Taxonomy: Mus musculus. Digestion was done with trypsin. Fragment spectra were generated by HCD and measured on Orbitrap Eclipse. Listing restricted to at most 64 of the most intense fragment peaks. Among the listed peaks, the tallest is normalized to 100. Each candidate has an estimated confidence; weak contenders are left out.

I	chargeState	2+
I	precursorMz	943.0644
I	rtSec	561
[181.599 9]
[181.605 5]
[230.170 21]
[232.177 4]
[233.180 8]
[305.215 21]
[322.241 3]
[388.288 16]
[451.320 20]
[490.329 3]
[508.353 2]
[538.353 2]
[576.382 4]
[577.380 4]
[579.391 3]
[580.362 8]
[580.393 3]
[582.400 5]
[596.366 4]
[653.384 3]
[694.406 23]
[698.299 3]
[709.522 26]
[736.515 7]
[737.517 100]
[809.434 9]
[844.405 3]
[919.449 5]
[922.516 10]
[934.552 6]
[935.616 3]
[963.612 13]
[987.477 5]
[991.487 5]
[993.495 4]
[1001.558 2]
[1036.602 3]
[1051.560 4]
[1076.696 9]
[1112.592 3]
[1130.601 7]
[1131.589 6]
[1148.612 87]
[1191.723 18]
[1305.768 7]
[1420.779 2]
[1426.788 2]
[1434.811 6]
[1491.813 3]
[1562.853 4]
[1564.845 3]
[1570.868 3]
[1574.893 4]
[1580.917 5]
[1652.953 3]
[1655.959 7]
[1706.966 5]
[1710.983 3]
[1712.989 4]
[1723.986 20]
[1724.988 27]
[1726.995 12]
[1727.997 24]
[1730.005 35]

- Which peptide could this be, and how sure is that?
  (tmtpro)-K(tmtpro)PELDNEK(tmtpro), probability 0.99

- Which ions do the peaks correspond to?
  * 737.517 = b1+
* 1148.612 = y7+
* 709.522 = a1+
* 694.406 = y3+
* 305.215 = cleaved tag
* 451.320 = y1+
* 1191.723 = b5+
* 963.612 = b3+
* 922.516 = y5+
* 1076.696 = b4+
* 809.434 = y4+
* 580.362 = y2+
* 1130.601 = y7-H2O+
* 1305.768 = b6+
* 934.552 = parent-NH3++
* 1434.811 = b7+
* 1131.589 = y7-NH3+
* 596.366 = b5++
* 1051.560 = y6+
* 935.616 = a3+
* 698.299 = internal PELDNE
* 653.384 = b6++

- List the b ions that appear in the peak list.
  b1, b3, b4, b5, b6 and b7.

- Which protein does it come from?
  Calcyclin-binding protein (Cacybp, Q9CXW3), residues 53 to 60.